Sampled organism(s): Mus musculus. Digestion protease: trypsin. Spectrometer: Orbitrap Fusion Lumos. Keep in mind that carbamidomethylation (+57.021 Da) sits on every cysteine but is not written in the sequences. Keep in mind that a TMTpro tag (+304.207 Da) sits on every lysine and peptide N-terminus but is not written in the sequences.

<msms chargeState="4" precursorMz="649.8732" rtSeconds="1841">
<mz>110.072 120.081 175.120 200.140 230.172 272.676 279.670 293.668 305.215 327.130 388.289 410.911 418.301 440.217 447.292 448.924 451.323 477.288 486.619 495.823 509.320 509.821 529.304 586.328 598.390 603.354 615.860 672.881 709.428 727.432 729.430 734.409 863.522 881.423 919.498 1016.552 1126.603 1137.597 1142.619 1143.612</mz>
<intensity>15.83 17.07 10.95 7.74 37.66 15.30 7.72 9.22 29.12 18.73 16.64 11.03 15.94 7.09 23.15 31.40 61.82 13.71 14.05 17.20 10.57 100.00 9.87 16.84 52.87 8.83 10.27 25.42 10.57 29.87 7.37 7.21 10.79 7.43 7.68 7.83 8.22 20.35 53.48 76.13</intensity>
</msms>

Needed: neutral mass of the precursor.
Neutral mass = 4 × (m/z − 1.00728) = 2595.464 Da.

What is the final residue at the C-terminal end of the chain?
Lysine, i.e. K.

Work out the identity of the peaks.
y1+ +K = 451.323; y2+ +F = 598.390; y3+ +E = 727.432; b3+ +SGH = 586.328; b3++ = 293.668; b4++ +K = 509.821; b6++ +PD = 615.860; b6+++ = 410.911; b7++ +N = 672.881; b7+++ = 448.924; b8++ +I = 729.430; b8+++ = 486.619; b9+++ +Q = 529.304; y3-H2O+ = 709.428; int PDN = 327.130; int PDNI = 440.217; H immonium = 110.072; F immonium = 120.081; tag ion = 305.215

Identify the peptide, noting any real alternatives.
SGHKPDNIQGNLEFK [very strong]